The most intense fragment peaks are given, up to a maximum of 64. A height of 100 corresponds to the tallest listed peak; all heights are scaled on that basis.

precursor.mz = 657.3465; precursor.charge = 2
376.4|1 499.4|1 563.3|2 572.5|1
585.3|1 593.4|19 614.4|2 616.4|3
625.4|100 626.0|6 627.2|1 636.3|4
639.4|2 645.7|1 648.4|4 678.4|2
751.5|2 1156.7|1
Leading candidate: (tmt)-M(ox)ADDM(ox)LK(tmt)
Assignment confidence: probable
Runners-up: none
Elemental formula: C49[13C]8H98N10[15N]2O18S2
Calculated monoisotopic mass: 1312.6773 Da
Backbone bonds with an ion: 3 of 6
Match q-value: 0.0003
Taxon: Homo sapiens
Observed mass: 1312.678 Da
Order not fixed by the main ion series: M1-D3, M5-L6
Annotation:
m/z 376.4: y1
m/z 563.3: b3
m/z 636.3: y3
m/z 648.4: parent-H2O^2
m/z 678.4: b4
m/z 751.5: y4

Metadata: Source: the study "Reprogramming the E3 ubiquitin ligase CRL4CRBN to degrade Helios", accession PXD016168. This one is from Homo sapiens. Proteins were subjected to digestion with trypsin. Fragment spectra were generated by CID and measured on Orbitrap Fusion Lumos. Fragment tolerance: 0.5 m/z.